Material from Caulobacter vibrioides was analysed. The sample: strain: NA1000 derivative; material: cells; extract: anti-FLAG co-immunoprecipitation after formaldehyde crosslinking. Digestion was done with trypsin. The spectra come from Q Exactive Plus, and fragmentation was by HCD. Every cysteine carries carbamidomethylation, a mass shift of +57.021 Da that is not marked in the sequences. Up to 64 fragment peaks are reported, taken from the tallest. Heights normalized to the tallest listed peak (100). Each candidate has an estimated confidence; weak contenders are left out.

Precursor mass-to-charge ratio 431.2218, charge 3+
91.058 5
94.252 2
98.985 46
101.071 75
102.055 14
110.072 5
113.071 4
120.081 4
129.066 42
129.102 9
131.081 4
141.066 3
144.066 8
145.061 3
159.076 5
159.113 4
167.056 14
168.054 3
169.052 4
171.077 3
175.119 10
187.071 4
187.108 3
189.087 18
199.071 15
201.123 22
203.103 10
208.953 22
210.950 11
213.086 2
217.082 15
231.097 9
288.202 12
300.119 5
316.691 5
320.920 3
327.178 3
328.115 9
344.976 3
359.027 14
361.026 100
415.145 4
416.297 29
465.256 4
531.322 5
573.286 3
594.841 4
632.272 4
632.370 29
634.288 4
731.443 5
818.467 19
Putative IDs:
1) GADTESVTDLRK (prob. 0.99)
Modified residues: none; Formula: C52H90N16O22; Intensity explained: 36%; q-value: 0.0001; Protein's organism: Caulobacter vibrioides; Observed mass: 1290.644 Da
Assigned peaks: 101.07 (a2), 102.06 (Imm-E), 129.07 (b2), 129.10 (y1-18), 316.69 (y5(2+)), 416.30 (y3), 465.26 (y8-18(2+)), 531.32 (y4), 573.29 (b11(2+)), 632.37 (y5), 731.44 (y6), 818.47 (y7)